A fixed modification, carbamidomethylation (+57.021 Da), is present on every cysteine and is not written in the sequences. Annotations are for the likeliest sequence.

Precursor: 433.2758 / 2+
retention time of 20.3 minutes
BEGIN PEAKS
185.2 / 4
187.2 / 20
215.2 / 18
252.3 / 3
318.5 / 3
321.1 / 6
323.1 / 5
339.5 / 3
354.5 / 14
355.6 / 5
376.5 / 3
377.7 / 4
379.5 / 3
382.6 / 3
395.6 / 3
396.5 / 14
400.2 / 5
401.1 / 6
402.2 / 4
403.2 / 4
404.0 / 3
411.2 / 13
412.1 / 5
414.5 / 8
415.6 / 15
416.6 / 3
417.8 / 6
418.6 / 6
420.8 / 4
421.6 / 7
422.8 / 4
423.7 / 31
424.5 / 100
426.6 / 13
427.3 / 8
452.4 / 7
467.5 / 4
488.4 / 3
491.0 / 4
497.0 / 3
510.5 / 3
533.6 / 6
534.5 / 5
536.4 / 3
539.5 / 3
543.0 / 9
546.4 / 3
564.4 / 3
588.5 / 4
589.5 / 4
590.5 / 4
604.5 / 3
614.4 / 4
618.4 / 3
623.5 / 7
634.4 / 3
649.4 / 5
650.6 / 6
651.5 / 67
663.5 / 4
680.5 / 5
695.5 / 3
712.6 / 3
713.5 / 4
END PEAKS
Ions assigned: [(252.3, "y2 +VK(+6)"), (564.4, "y5 +QAI"), (651.5, "y6 +S"), (215.2, "b2 +TL"), (614.4, "b6"), (713.5, "b7 +V"), (187.2, "a2"), (424.5, "precursor-H2O++")]
Suggested sequence: TLSQAIVK(+6)
Match probability: 95%
Molecular formula: C32[13C]6H70N10O12; Calculated mass: 864.5376 Da; Protein: U2 snRNP-associated SURP motif-containing protein (U2SURP, O15042); Precursor neutral mass: 864.537 Da; Residues whose order the peaks leave open: T1-L2, Q4-I6

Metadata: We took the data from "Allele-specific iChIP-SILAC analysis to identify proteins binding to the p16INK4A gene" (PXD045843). The biological source of the sample is Homo sapiens. Recorded for this sample: strain: HCT116; material: cells; treatment: anti-FLAG immunoprecipitation (iChIP of p16INK4A locus). Proteins were digested with trypsin. How were the spectra acquired? On LTQ Orbitrap Velos, using CID. Fragment m/z values are accurate only to about 0.5.